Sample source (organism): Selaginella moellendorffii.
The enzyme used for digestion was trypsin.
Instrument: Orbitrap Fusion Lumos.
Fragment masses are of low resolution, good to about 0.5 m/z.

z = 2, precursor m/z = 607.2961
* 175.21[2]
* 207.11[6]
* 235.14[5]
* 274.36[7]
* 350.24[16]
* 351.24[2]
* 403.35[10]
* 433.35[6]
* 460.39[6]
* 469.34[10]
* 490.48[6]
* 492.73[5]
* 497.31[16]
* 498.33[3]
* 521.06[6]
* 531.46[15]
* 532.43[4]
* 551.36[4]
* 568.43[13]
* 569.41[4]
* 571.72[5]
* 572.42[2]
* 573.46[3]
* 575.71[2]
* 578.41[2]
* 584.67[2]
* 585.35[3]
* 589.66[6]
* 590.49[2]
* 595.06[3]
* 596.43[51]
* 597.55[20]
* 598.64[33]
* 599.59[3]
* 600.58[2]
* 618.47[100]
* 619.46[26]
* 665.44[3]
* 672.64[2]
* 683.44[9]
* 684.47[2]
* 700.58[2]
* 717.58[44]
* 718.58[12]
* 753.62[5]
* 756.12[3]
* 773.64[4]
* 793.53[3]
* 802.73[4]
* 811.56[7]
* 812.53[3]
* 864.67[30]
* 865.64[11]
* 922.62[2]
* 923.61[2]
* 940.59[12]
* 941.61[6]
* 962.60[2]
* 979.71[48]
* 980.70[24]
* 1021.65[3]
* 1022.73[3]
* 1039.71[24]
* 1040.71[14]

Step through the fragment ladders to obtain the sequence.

From precursor m/z 607.2961 and charge 2+, the neutral mass comes to 1212.578 Da.

Starting from water plus a proton (19.018), the y series reads from the C-terminus:
y1 175.21: +156.19 = R
y2 274.36: +99.15 = V
y3 403.35: +128.99 = E
y4 531.46: +128.11 = K/Q
y5 618.47: +87.01 = S
y6 717.58: +99.11 = V
y7 864.67: +147.09 = F
y8 979.71: +115.04 = D
Step from the final y ion to the whole peptide (MH+): 233.87 = an open gap

b ladder as read from the N-terminus, with a proton (1.007) as the base:
b ion 235.14: +234.13 = an open gap
b ion 350.24: +115.10 = D
b ion 497.31: +147.07 = F
b ion 596.43: +99.12 = V
b ion 683.44: +87.01 = S
b ion 811.56: +128.12 = K/Q
b ion 940.59: +129.03 = E
b ion 1039.71: +99.12 = V
(MH+ - H2O) less the final b ion: 155.86 = R

Combined: {234.13}DFVS(K/Q)EVR. These steps give only the mass of each gap.

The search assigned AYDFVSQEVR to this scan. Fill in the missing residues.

- AY: calculated 234.100, observed 234.13
Peptide mass: 1212.578 Da (calculated).

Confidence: 0.99
What each peak is:
- y1, 175.21
- y2, 274.36
- y3, 403.35
- y4, 531.46
- y5, 618.47
- y6, 717.58
- y7, 864.67
- y8, 979.71
- y8^2+, 490.48
- b2, 235.14
- b3, 350.24
- b4, 497.31
- b5, 596.43
- b6, 683.44
- b7, 811.56
- b8, 940.59
- b9, 1039.71
- y6-NH3, 700.58
- y8-NH3, 962.60
- b5-H2O, 578.41
- b6-H2O, 665.44
- b7-H2O, 793.53
- b8-H2O, 922.62
- b8-NH3, 923.61
- b9-H2O, 1021.65
- a4, 469.34
- a5, 568.43
- parent-H2O^2+, 598.64
- b3 13C, 351.24
- b4 13C, 498.33
- y4 13C, 532.43
- b5 13C, 597.55
- y5 13C, 619.46
- b6 13C, 684.47
- y6 13C, 718.58
- b7 13C, 812.53
- y7 13C, 865.64
- b8 13C, 941.61
- y8 13C, 980.70
- b9 13C, 1040.71